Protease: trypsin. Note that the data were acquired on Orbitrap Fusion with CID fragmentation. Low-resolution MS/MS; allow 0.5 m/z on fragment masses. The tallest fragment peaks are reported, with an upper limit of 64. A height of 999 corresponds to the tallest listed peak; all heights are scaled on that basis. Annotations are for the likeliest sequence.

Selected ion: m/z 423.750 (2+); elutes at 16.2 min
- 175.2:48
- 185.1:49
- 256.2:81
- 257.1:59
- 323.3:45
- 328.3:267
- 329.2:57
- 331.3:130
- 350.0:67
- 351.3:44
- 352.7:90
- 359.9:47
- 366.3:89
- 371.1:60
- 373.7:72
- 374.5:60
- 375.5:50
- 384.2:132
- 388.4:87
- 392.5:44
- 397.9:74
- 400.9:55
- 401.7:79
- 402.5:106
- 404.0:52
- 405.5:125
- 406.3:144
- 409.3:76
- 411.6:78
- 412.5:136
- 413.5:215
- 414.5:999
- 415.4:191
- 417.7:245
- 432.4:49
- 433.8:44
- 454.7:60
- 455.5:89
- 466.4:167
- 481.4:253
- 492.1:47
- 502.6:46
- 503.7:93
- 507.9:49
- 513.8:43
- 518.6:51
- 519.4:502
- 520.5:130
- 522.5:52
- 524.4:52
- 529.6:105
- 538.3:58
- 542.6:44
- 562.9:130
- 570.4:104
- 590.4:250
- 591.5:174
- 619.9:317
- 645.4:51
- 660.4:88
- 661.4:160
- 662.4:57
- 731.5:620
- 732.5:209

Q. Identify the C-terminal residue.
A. P = proline.

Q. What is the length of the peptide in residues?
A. 9 residues.

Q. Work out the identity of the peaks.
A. y3 +K[Label:13C(6)15N(2)]AP 323.3, y5 +PV 519.4, y6 +A 590.4, b4 328.3, b6 +PV 524.4, b7 +K[Label:13C(6)15N(2)] 660.4, b8 +A 731.5, prec-H2O(2+) 414.5, y5 iso1 520.5, b8 iso1 732.5

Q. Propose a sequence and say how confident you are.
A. GAQAPVK[Label:13C(6)15N(2)]AP
Chance of being right: 99%